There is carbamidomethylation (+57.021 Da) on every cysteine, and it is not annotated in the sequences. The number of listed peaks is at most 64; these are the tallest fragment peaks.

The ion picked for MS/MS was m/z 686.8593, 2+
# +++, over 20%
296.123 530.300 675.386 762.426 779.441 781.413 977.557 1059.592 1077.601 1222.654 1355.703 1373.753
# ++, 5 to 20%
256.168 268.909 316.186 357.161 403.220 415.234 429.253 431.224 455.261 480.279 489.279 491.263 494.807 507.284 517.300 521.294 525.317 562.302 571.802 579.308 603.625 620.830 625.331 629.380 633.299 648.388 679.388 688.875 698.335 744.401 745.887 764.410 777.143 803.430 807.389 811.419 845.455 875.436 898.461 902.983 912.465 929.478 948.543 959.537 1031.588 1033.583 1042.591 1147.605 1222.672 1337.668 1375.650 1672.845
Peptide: FPFVALSK[hydroxyisobutyryl]TYN, highly likely, 90%
Elemental formula: C67H97N13O18
Calculated mass: 1371.7075 Da
Share of listed intensity explained: 51%
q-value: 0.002
Termini: one end was not made by the enzyme
Stretches of unproven order: F1-V4, K8-T9
Annotation: 296.12 y2 +YN | 698.34 y5 +SK[hydroxyisobutyryl]T | 811.42 y6 +L | 491.26 b4 | 562.30 b5 +A | 675.39 b6 +L | 762.43 b7 +S | 1077.60 b9 +K[hydroxyisobutyryl]T | 620.83 b10^2+ +Y | 744.40 b7-H2O | 959.54 b8-NH3 | 1059.59 b9-H2O | 530.30 b9-H2O^2+ | 1222.65 b10-H2O | 316.19 int. K[hydroxyisobutyryl]T | 403.22 int. SK[hydroxyisobutyryl]T | 415.23 int. PFVA

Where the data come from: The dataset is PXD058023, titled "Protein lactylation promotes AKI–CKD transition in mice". Material from Mus musculus was analysed. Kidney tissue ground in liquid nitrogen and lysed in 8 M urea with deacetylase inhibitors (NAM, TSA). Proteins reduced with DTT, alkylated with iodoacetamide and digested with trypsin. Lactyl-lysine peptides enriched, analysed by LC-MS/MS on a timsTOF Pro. Sample conditions: material: kidney. The proteins had been digested by trypsin. Spectrometer: timsTOF Pro. Fragment peaks have been charge-reduced to 1+ wherever their charge could be determined.